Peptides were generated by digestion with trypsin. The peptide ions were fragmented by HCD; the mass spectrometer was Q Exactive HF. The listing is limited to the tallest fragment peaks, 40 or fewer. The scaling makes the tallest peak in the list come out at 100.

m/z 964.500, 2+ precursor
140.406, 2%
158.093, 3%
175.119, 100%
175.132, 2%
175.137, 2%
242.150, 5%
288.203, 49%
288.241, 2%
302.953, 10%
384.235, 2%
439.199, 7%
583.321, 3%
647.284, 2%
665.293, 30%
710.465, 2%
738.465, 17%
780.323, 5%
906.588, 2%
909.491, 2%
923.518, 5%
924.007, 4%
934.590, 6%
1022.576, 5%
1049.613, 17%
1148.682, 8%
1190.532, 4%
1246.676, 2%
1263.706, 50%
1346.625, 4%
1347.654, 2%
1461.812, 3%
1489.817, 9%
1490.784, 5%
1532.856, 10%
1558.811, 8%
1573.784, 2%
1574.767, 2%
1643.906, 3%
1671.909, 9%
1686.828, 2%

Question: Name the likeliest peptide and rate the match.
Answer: {"LQLNLRPVDVDPEC[Trioxidation]LR": 0.90}

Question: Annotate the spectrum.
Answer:
- 175.12: y1+
- 288.20: y2+
- 439.20: y3+
- 665.29: y5+
- 780.32: y6+
- 1190.53: y10+
- 1346.63: y11+
- 1573.78: y13+
- 1686.83: y14+
- 242.15: b2+
- 738.47: b6+
- 934.59: b8+
- 1049.61: b9+
- 1148.68: b10+
- 1263.71: b11+
- 1489.82: b13+
- 158.09: y1-NH3+
- 647.28: y5-H2O+
- 1246.68: b11-NH3+
- 710.47: a6+
- 906.59: a8+
- 1461.81: a13+
- 384.24: int NLR